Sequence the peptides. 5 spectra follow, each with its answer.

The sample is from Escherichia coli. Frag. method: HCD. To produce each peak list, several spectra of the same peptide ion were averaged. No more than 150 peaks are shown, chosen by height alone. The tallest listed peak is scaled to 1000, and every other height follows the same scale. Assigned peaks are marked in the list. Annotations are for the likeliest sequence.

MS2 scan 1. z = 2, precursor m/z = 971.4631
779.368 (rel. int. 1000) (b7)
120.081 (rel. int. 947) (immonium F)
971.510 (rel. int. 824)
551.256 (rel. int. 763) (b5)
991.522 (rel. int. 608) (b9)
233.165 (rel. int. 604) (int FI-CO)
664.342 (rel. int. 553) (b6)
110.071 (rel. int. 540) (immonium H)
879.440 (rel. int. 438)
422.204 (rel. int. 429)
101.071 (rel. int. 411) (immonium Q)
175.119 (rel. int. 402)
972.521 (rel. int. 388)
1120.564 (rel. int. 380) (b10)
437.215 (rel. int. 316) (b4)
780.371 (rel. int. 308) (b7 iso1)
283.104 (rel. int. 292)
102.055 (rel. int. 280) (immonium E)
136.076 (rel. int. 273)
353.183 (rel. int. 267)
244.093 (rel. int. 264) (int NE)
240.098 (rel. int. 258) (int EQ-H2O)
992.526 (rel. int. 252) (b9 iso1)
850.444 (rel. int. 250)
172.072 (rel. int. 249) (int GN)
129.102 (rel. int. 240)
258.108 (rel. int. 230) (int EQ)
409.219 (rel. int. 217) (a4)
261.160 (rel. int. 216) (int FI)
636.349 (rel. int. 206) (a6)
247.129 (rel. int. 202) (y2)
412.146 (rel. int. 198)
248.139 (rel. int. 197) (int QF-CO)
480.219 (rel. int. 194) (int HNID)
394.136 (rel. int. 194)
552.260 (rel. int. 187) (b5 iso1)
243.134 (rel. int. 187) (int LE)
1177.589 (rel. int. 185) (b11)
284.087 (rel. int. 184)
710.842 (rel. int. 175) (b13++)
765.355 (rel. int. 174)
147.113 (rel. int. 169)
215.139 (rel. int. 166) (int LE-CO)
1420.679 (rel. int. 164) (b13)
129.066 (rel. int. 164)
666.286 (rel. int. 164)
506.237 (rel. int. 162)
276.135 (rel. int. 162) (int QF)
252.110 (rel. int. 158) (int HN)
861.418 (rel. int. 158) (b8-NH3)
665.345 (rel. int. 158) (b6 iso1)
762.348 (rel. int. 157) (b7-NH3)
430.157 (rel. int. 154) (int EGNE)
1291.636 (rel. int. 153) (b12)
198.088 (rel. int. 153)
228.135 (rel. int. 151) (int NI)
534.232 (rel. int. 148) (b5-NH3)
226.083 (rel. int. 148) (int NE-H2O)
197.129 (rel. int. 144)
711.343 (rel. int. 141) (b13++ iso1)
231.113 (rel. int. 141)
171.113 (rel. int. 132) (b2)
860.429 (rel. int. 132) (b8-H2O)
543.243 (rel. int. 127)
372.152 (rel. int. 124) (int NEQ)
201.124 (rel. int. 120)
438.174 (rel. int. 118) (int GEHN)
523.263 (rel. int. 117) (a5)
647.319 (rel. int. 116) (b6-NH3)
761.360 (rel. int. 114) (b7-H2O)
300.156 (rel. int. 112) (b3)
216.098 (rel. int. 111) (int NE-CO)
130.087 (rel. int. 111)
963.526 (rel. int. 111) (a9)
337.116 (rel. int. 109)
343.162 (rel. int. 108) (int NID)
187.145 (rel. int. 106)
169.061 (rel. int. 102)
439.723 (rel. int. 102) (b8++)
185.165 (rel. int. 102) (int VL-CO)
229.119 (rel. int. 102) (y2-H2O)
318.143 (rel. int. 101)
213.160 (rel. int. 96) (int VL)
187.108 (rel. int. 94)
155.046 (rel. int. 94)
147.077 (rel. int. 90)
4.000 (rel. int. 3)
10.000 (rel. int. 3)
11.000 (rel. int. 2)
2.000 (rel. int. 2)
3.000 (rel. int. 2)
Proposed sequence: LGEHNIDVLEGNEQFIN[Deamidated]
Estimated confidence: very strong, 99%
Residues whose order the peaks leave open: L1-G2, Q14-F15, I16-N17

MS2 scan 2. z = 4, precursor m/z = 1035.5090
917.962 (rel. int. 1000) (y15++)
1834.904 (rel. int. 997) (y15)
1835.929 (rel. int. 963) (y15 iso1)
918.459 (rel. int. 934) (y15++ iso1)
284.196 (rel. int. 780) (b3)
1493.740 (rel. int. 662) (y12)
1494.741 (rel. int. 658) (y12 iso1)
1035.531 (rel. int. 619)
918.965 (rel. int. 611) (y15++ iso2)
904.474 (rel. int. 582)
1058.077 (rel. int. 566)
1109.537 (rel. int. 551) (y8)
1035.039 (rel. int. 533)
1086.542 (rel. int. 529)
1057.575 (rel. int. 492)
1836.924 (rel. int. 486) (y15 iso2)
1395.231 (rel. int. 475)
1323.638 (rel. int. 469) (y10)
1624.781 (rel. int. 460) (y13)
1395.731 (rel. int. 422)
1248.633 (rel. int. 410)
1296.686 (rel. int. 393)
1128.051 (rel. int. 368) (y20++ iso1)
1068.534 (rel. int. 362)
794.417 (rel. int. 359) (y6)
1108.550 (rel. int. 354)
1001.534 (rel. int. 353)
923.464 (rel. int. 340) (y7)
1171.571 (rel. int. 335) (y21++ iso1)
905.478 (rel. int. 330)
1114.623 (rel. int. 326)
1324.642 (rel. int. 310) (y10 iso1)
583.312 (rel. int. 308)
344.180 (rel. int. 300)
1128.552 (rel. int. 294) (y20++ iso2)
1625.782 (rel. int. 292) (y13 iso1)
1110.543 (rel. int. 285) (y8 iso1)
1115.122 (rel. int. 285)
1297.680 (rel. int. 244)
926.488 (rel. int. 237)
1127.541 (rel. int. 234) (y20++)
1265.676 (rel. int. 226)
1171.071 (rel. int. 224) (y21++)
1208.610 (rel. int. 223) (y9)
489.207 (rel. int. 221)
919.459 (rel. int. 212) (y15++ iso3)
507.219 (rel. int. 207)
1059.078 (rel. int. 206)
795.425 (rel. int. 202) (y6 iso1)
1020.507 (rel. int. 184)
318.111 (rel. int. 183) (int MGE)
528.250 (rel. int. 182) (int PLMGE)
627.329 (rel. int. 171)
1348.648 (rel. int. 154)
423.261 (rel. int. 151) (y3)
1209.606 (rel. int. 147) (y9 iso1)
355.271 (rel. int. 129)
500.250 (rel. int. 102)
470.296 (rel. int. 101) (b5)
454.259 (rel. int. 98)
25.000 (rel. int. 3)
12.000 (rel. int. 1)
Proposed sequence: LAVVSTAN[Deamidated]QDSPLMGEAISGASGFPIMGLDVWEHAYYLK
Estimated confidence: strong, 90%
Residues whose order the peaks leave open: L1-V3, V4-S5, T6-I18, G20-F24, P25-I26, G28-L29, H34-Y36, Y37-K39

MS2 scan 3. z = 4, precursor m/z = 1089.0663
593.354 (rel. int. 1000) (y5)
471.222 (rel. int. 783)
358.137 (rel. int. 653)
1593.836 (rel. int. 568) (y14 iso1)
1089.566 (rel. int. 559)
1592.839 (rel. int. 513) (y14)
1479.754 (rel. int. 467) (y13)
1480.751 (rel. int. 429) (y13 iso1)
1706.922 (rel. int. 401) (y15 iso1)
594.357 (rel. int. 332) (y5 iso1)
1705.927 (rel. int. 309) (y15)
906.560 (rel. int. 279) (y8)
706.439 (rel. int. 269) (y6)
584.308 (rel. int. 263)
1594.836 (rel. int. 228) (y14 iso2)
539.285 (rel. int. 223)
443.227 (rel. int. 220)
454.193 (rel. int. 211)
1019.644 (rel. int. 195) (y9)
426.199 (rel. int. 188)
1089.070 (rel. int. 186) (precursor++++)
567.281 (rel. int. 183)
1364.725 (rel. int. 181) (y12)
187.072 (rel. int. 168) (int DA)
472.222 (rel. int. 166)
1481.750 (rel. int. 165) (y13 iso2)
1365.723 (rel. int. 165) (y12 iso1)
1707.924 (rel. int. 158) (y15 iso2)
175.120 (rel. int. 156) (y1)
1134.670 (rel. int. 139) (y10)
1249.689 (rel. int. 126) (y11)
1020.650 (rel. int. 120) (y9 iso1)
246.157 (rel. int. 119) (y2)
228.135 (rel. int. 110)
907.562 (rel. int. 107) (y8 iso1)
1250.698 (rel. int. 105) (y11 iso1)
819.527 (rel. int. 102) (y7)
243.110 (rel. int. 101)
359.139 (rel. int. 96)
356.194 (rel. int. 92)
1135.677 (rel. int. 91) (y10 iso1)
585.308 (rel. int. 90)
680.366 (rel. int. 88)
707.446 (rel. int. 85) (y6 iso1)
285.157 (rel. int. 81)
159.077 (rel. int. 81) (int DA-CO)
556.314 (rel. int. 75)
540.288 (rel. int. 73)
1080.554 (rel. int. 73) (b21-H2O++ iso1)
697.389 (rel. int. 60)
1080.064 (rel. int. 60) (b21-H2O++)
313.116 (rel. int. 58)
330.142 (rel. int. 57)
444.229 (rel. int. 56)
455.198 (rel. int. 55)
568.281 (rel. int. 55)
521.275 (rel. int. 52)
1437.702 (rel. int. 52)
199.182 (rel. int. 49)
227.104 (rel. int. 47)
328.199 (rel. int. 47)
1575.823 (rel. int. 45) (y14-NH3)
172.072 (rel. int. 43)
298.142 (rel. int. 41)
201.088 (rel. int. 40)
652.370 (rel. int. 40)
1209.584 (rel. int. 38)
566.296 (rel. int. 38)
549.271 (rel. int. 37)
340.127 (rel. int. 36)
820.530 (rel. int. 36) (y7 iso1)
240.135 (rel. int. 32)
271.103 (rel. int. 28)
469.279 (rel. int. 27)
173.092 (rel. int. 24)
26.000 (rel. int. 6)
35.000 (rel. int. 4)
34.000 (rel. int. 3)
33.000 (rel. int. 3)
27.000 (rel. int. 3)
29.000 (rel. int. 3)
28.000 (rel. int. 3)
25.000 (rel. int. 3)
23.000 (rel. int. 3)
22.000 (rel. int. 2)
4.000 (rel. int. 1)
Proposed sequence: LGPN[Deamidated]GAGKTTTFYM[Oxidation]VVGIVPRDAGN[Deamidated]IIIDDDDISLLPLHAR
Estimated confidence: strong, 90%
Residues whose order the peaks leave open: L1-I26, P37-H39

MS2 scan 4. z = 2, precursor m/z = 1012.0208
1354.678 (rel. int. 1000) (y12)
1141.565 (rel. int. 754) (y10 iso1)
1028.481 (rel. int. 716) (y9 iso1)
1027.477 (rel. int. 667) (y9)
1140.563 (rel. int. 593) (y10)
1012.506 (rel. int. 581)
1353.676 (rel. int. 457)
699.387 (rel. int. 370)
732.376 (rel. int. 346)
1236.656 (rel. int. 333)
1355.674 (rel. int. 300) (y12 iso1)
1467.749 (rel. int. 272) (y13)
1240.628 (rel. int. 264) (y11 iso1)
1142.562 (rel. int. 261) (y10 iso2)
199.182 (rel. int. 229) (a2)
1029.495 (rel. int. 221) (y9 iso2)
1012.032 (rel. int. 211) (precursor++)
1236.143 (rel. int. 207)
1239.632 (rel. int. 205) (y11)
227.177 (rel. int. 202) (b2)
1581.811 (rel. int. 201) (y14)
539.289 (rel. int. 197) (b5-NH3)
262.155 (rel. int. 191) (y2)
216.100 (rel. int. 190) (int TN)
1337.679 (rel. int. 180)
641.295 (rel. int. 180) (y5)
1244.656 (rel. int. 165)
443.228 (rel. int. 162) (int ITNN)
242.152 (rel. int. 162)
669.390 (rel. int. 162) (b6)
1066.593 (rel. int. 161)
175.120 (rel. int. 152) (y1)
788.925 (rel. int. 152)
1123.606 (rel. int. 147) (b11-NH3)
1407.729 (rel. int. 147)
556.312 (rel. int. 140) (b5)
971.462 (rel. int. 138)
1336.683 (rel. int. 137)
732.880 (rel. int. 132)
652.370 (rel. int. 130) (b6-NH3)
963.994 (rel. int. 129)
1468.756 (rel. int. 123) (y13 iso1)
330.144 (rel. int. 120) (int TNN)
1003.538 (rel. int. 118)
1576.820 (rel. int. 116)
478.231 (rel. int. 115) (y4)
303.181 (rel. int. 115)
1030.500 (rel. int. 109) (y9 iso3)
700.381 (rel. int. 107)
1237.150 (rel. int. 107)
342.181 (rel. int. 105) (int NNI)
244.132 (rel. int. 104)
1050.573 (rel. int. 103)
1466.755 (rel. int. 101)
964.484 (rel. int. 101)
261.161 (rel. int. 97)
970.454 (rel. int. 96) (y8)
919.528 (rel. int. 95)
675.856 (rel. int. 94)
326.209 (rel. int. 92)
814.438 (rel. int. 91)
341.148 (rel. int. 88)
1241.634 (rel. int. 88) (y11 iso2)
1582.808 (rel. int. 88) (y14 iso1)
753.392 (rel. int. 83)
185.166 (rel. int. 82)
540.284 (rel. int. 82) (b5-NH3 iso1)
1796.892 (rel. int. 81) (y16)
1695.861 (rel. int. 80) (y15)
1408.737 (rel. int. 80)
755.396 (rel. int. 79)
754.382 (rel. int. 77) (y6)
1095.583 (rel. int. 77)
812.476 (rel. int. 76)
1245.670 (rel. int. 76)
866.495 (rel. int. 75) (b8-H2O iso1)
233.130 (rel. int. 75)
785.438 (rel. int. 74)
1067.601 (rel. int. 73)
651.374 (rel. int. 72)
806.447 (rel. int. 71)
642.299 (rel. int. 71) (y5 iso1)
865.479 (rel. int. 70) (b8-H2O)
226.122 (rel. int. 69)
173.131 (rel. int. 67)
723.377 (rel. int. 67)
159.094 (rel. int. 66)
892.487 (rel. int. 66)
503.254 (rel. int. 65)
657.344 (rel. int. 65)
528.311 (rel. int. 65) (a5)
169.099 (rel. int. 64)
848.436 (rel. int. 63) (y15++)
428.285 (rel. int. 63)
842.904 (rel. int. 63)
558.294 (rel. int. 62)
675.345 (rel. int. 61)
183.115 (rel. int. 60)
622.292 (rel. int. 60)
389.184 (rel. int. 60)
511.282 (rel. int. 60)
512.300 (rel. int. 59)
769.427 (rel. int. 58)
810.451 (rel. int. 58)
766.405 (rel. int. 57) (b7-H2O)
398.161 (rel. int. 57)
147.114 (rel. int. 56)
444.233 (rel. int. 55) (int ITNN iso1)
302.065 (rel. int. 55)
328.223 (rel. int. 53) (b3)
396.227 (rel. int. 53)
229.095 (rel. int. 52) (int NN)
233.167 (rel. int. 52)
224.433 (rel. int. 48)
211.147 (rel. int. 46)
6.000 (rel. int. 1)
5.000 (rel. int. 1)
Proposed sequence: LITNNIN[Deamidated]VLGSEIYSESR
Estimated confidence: very strong, 99%
Residues whose order the peaks leave open: S11-E12, S15-E16

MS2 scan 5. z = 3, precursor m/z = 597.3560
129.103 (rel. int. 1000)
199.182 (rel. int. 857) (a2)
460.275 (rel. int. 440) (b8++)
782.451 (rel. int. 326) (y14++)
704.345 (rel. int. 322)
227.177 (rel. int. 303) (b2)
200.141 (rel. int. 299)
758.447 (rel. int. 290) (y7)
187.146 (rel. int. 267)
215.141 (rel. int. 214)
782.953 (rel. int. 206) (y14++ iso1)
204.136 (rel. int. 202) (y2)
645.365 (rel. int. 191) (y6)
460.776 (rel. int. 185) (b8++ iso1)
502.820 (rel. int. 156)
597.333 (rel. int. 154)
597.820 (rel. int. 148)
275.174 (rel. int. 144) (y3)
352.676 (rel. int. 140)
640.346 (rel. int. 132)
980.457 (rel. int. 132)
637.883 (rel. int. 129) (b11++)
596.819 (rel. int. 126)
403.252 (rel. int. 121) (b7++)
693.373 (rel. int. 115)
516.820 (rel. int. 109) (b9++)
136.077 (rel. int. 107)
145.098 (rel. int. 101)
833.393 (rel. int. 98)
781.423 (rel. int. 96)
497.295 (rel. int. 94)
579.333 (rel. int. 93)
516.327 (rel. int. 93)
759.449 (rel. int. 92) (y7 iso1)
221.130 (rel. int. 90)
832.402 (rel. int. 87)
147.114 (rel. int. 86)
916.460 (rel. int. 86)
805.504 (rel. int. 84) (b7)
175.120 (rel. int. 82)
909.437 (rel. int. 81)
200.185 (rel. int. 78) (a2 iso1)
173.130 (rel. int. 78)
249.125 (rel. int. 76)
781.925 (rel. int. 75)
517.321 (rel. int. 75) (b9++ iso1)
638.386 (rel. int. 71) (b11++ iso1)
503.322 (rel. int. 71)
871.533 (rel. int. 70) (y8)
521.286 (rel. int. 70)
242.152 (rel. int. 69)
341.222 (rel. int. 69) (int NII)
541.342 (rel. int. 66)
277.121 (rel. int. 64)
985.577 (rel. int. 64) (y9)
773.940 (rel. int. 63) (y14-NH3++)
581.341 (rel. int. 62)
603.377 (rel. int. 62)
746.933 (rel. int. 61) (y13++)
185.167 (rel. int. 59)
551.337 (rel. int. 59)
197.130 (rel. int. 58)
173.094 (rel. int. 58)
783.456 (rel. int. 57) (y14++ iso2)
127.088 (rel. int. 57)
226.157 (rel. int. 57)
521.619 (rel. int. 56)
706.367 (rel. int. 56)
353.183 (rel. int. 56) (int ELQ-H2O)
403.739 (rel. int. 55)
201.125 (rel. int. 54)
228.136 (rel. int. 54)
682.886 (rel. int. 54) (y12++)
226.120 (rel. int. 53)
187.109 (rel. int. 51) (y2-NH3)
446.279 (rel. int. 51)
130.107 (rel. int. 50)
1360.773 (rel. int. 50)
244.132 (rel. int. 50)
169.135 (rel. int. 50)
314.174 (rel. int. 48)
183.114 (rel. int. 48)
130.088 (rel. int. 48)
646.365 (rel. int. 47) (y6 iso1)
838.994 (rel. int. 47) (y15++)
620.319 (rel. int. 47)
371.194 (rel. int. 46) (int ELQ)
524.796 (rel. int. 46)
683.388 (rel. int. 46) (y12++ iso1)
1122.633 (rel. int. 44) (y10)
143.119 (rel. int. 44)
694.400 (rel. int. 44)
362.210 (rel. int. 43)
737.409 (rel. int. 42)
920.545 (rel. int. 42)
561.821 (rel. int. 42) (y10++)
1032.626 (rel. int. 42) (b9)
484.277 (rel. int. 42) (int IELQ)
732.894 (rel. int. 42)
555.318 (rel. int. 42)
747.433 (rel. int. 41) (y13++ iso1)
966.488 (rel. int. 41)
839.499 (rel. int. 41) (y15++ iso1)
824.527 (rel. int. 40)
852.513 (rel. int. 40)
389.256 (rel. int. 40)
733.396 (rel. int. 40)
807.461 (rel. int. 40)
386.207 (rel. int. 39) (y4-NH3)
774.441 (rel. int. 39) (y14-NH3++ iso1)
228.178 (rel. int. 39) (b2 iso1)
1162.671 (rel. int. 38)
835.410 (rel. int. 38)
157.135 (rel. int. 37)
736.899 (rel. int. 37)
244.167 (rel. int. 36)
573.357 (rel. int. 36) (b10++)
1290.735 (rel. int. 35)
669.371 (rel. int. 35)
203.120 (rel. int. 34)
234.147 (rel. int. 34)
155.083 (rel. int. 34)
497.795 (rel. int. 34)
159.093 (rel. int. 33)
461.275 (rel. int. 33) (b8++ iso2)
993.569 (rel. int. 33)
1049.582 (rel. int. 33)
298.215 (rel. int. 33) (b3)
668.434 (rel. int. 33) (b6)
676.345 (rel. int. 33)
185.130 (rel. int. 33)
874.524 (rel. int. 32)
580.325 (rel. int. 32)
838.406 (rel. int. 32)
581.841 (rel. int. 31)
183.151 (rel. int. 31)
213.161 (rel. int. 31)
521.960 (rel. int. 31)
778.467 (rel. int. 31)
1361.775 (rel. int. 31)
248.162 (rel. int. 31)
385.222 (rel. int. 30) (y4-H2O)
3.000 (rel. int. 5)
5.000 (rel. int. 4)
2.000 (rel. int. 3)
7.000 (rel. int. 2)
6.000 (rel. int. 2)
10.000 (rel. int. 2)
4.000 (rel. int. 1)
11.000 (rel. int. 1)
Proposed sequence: LIAKLEHNIIELQAKG
Estimated confidence: very strong, 99%
Residues whose order the peaks leave open: L5-E6, L12-Q13, K15-G16